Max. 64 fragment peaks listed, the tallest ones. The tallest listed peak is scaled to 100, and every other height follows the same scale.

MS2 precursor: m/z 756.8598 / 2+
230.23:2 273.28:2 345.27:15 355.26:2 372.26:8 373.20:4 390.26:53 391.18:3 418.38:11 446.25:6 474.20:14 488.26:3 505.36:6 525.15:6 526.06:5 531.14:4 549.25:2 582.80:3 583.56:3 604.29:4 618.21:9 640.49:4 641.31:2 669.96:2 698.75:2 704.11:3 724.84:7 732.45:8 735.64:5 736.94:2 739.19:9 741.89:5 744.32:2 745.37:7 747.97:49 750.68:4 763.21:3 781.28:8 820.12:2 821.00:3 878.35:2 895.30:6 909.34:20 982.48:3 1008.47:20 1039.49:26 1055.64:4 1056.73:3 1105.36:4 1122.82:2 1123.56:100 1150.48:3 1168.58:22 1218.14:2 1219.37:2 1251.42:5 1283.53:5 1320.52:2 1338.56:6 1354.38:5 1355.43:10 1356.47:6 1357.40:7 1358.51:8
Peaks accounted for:
y(3) +QSR	390.26
y(4) +D	505.36
y(5) +V	604.29
y(6) +Q	732.45
y(8) +SY	982.48
y(9) +G	1039.49
y(10) +E	1168.58
b(1) +(+229.16)-D	345.27
b(2) +E	474.20
b(3) +G	531.14
b(4) +S	618.21
b(5) +Y	781.28
b(6) +Q	909.34
b(7) +V	1008.47
b(8) +D	1123.56
b(10) +QS	1338.56
y(3)-H2O	372.26
y(4)-NH3	488.26
y(7)-NH3	878.35
y(10)-H2O	1150.48
b(10)-H2O	1320.52
a(2)	446.25
parent-H2O^2	747.97
y(3)+i	391.18
Potential peptides:
1. (+229.16)-DEGSYQVDQSR (near certain)
Calculated mass: 1511.7055 Da | Intensity explained: 70% | Neutral mass: 1511.705 Da | Order not shown by the fragments: Q9-S10

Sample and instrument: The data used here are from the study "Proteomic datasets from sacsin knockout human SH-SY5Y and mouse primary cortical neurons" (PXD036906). The sample comes from Mus musculus. Peptides were produced with trypsin as the protease. The experiment used CID for fragmentation. Fragment tolerance: 0.5 m/z.